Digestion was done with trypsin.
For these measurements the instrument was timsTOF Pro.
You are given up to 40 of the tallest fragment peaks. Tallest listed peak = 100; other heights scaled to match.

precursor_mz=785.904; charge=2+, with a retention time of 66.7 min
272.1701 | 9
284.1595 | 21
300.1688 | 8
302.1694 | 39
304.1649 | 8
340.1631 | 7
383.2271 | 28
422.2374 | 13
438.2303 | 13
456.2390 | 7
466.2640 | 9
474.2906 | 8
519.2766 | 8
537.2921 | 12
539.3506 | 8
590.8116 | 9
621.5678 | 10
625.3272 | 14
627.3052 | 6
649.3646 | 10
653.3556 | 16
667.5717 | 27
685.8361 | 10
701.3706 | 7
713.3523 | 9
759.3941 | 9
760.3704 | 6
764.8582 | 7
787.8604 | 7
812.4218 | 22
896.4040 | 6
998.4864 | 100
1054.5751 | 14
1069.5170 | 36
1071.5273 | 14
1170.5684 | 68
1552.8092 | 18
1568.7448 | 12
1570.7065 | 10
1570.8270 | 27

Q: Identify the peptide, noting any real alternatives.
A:
* SLTVTAGEYNLFQK | 99%

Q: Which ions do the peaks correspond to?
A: b_3-H2O 284.1595, b_3 302.1694, b_4-H2O 383.2271, y_3 422.2374, y_5 649.3646, y_12^2+ 685.8361, b_8 759.3941, y_6 812.4218, y_8 998.4864, y_9 1069.5170, y_10 1170.5684

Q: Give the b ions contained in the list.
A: b3 and b8.

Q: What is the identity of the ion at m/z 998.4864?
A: Ion y_8 is the peak at m/z 998.4864: the last 8 residues (GEYNLFQK), charge 1+.

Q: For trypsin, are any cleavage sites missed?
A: Missed sites: 0.

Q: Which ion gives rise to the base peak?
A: For m/z 998.4864, the assignment is y_8: the last 8 residues (GEYNLFQK), charge 1+.